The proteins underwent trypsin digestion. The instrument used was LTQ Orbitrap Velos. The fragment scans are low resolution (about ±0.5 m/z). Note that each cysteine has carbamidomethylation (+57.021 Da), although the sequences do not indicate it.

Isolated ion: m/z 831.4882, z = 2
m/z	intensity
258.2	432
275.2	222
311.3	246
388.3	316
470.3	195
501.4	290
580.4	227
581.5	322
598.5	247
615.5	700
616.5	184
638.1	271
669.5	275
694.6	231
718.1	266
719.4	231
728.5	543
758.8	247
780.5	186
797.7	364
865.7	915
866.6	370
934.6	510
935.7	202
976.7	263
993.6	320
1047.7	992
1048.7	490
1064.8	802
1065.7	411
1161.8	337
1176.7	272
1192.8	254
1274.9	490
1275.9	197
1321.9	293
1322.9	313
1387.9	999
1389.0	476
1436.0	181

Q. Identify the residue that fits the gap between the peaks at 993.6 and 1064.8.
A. The observed gap, 71.2, agrees with the residue mass of alanine (A), 71.0.

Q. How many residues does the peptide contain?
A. The peptide has 14 residues.

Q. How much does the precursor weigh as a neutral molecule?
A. With 1.00728 as the proton mass, (m/z − 1.00728) × 2 = 1660.962 Da.

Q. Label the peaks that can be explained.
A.
mz,ion
1387.9,b12
1047.7,b9
865.7,y7
1064.8,y9
615.5,y5
728.5,y6
934.6,b8
1274.9,b11
1048.7,b9 M+1
1389.0,b12 M+1
1065.7,y9 M+1
866.6,y7 M+1
797.7,b7
1161.8,b10
581.5,b5-NH3 or b10^2
993.6,y8
388.3,y3
1321.9,y11
501.4,y4
669.5,b6
638.1,b11^2
718.1,y12^2
976.7,y8-NH3
1192.8,y10
758.8,b13^2 or y13-H2O^2
598.5,b5
694.6,b12^2
580.4,b5-H2O
275.2,y2
935.7,b8 M+1
1275.9,b11 M+1
470.3,b4
780.5,b7-NH3
616.5,y5 M+1

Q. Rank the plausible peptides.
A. KVIEQAQHINLLQK
Match probability: 99%
Runners-up: none

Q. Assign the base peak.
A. m/z 1387.9 is identified as b12, representing the first 12 residues (KVIEQAQHINLL), charge 1+.

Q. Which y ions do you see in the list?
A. y2, y3, y4, y5, y6, y7, y8, y9, y10, y11 and y12.